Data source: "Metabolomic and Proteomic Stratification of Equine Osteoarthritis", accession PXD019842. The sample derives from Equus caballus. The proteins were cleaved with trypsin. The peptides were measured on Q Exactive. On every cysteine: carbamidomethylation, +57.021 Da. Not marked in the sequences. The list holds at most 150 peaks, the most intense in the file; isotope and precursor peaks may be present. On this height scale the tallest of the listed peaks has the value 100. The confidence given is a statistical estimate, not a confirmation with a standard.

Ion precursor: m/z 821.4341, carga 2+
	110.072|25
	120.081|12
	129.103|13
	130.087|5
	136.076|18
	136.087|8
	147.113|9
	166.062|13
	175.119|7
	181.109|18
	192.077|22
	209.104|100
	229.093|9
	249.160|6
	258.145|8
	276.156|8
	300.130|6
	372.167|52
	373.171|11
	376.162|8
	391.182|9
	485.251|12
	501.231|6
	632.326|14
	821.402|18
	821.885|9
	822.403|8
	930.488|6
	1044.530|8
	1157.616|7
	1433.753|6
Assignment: AHYILNGQILQDEK
ID confidence: 99%
Formula: C73H116N20O23
Monoisotopic mass: 1640.8522 Da
Intensity explained: 74%
Backbone bonds with an ion: 9 of 13
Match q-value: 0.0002
Source protein: Pregnancy zone protein (LOC100061763, F6REX3)
Protein positions: 476-489
Precursor neutral mass: 1640.854 Da
Order taken from the database: A1-H2, G7-I9, L10-Q11
Identified fragments:
- 110.072: imm(H)
- 129.103: y1-H2O+
- 130.087: y1-NH3+
- 136.076: imm(Y)
- 147.113: y1+
- 181.109: a2+
- 209.104: b2+
- 258.145: y2-H2O+
- 276.156: y2+
- 300.130: internal NGQ
- 372.167: b3+
- 373.171: y3-H2O+
- 391.182: y3+
- 485.251: b4+
- 501.231: y4-H2O+
- 632.326: y5+
- 930.488: y8+
- 1044.530: y9+
- 1157.616: y10+
- 1433.753: y12+